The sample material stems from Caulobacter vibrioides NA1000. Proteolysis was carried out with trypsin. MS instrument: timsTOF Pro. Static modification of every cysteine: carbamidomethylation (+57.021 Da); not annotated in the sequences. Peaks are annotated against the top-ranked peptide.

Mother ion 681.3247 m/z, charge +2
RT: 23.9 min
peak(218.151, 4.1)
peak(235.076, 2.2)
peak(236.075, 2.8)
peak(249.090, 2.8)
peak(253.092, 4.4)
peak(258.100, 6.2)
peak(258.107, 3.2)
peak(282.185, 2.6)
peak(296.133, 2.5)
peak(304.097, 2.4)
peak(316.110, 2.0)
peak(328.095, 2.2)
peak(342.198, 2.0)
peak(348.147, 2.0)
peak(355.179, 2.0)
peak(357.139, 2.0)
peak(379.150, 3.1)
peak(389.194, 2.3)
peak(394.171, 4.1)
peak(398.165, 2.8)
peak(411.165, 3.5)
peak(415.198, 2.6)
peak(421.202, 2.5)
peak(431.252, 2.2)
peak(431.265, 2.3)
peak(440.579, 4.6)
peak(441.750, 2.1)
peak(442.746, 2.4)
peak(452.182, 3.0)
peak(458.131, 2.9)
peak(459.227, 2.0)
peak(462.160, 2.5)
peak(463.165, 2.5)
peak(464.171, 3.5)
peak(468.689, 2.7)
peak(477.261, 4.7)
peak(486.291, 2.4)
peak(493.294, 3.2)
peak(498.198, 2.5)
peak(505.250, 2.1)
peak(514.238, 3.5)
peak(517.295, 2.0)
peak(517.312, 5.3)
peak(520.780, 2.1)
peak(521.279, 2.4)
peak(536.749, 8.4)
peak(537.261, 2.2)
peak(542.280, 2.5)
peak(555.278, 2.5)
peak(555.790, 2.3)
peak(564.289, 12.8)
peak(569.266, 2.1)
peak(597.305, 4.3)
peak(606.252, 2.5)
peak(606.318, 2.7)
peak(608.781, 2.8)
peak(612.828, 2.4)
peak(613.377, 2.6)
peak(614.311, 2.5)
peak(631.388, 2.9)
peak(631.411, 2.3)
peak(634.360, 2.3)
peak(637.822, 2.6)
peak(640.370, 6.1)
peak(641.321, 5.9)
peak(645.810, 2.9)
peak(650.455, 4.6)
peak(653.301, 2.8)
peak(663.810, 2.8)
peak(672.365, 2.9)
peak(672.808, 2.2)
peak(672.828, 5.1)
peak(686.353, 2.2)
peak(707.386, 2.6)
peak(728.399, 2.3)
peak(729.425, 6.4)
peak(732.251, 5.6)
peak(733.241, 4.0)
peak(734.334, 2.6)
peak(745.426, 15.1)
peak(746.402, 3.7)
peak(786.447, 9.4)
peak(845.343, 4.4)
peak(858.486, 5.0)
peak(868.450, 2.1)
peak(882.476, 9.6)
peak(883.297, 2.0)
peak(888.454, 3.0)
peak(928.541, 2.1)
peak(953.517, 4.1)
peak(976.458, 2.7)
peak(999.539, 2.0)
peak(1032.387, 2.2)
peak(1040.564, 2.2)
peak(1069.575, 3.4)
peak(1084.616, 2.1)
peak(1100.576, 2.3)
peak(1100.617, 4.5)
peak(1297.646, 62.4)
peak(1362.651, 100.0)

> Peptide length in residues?
Residues: 13.

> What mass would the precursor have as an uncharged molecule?
From (m/z − 1.00728) × 2 we get 1360.635 Da.

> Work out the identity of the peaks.
  235.076 b2
  258.107 b3-CH4SO
  304.097 b3-H2O
  441.750 y8++
  462.160 b5-H2O
  477.261 y9++
  514.238 b10-H2O++
  517.312 y5
  520.780 y10++
  521.279 y10++ M+1
  555.278 y11-H2O++
  555.790 y11-NH3++
  564.289 y11++
  613.377 y6-NH3
  637.822 y12++
  672.808 p-NH3++
  728.399 y7-NH3
  732.251 b7
  745.426 y7
  845.343 b8
  882.476 y8
  953.517 y9
  1040.564 y10

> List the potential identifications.
SM[Oxidation]SSAHDLLSAAR
Chance of being right: 0.99
Likely interfering peptide: LM[Oxidation]TAAAGAAVGGAGVK [z=2] - y5 431.265, y9 729.425, y10 786.447, y14 1100.617